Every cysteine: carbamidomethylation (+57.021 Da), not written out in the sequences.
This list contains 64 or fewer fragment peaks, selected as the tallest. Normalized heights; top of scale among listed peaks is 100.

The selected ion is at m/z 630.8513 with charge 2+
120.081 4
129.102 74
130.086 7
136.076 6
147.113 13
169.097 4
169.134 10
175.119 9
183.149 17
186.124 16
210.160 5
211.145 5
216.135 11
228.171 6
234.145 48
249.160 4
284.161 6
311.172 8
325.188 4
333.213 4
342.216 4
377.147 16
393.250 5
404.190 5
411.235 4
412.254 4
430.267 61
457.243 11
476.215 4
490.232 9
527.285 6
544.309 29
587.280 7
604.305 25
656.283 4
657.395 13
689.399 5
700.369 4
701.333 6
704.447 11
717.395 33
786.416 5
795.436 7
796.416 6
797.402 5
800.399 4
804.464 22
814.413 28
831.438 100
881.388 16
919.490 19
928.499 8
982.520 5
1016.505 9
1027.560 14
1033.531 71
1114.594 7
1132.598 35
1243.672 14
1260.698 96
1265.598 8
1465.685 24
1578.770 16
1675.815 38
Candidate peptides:
#1 KVNDFINPVSK: 0.99
Modifications: none
Chemical formula: C57H93N15O17
Calculated monoisotopic mass: 1259.6874 Da
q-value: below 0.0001
Precursor neutral mass: 1259.688 Da
Labelled peaks: 120.081 immonium F; 129.102 y1-H2O+; 130.086 y1-NH3+; 147.113 y1+; 210.160 b2-H2O+; 211.145 b2-NH3+; 216.135 y2-H2O+; 228.171 b2+; 234.145 y2+; 284.161 internal-PVS; 325.188 b3-NH3+; 333.213 y3+; 342.216 b3+; 377.147 internal-NDF; 412.254 y4-H2O+; 430.267 y4+; 457.243 b4+; 476.215 internal-VNDF; 490.232 internal-NDFI; 527.285 y5-NH3+; 544.309 y5+; 587.280 b5-NH3+; 604.305 b5+; 657.395 y6+; 689.399 a6+; 700.369 b6-NH3+; 717.395 b6+; 804.464 y7+; 814.413 b7-NH3+; 831.438 b7+; 919.490 y8+; 928.499 b8+; 1016.505 y9-NH3+; 1027.560 b9+; 1033.531 y9+; 1114.594 b10+; 1132.598 y10+; 1260.698 precursor+
Probable second peptide in the scan: NVPLAELRDPQHDNDR/3 at m/z 630.31, with 175.119 y1+; 311.172 b3+; 404.190 y3+; 881.388 y7+; 1265.598 y10+; 1465.685 y12+; 1578.770 y13+; 1675.815 y14+

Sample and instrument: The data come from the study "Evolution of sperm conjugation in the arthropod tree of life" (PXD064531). Sample conditions: organism: Cuerna striata; material: spermatostyles (pooled from several males); extract: SDS-PAGE gel slice, in-gel tryptic digest; fraction: gel slice 2. Protein digestion was performed with trypsin. Spectra were acquired on Orbitrap Fusion Lumos.